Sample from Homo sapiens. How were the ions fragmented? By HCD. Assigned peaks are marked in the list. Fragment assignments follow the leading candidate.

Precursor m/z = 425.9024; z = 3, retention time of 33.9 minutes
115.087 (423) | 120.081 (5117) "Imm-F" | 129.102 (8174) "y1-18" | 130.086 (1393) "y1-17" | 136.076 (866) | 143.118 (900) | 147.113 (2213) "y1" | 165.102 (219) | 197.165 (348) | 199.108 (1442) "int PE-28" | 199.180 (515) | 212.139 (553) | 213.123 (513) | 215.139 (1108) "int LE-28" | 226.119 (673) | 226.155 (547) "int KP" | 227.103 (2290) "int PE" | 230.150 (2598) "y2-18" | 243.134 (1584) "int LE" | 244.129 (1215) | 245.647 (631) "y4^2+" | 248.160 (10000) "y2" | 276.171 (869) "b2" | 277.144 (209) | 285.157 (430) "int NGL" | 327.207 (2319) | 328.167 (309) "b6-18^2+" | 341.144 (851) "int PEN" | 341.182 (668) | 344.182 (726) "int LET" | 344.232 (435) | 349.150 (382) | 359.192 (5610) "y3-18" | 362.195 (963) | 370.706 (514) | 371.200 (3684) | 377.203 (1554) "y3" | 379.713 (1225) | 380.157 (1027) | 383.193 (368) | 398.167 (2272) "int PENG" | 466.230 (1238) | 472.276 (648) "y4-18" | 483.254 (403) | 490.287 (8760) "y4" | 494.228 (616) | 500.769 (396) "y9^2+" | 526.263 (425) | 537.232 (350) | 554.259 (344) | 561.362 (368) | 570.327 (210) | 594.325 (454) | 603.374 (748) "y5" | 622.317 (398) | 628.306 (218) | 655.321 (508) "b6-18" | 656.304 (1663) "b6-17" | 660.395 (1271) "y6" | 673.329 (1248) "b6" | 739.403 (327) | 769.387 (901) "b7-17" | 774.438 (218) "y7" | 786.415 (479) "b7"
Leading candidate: FKPENGLLETK - near certain, 99%
PTMs: none
Molecular formula: C58H94N14O18
Calculated monoisotopic mass: 1274.6871 Da
Mass error: -1.3 ppm
Explained intensity: 74%
Organism: Homo sapiens
Measured neutral mass: 1274.685 Da
Residues the ladder does not order: F1-K2, P3-E4